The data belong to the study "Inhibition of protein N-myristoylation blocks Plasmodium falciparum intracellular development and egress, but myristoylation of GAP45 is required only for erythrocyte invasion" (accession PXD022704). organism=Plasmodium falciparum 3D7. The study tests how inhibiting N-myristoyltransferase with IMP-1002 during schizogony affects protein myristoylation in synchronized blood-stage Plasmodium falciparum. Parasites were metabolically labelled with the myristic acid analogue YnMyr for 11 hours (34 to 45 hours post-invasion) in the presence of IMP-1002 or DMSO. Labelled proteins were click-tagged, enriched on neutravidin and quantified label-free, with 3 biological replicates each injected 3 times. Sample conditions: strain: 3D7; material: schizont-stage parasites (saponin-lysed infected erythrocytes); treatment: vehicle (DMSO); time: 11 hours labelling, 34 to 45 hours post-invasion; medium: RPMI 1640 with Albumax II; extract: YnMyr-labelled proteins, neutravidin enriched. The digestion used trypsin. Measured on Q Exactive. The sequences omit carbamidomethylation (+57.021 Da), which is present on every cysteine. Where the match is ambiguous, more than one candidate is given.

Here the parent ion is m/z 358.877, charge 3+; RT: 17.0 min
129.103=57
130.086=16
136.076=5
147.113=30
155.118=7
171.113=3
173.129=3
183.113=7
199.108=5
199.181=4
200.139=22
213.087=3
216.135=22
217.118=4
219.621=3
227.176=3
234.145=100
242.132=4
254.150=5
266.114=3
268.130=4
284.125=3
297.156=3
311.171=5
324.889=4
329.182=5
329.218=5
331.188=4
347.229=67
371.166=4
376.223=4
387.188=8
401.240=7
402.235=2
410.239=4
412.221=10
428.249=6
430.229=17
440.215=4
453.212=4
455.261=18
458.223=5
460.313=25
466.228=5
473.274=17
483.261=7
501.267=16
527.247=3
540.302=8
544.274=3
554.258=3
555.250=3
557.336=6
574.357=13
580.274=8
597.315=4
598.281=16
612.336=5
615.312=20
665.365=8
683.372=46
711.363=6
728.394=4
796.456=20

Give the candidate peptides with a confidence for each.
* AKETANIISK, probability 99%

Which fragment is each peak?
234.15 = y2 | 347.23 = y3 | 129.10 = y1-H2O | 147.11 = y1 | 460.31 = y4 | 200.14 = b2 | 216.14 = y2-H2O | 615.31 = b6 | 430.23 = b4 | 473.27 = a5 | 501.27 = b5 | 598.28 = b6-NH3 | 130.09 = y1-NH3 | 574.36 = y5 | 412.22 = b4-H2O | 183.11 = b2-NH3 | 483.26 = b5-H2O | 711.36 = b7-NH3 | 428.25 = int(NIIS) | 329.18 = b3 | 311.17 = b3-H2O | 329.22 = y3-H2O | 199.18 = int(II-CO) | 217.12 = y2-NH3 | 242.13 = b5-H2O²⁺ | 728.39 = b7 | 227.18 = int(II) | 402.24 = a4

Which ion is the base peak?
m/z 234.145 is assigned as y2, that is, the last 2 residues (SK), charge 1+.

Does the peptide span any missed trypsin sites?
It contains 1, located after K2.

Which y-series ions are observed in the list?
y1, y2, y3, y4 and y5.

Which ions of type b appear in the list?
b2, b3, b4, b5, b6 and b7.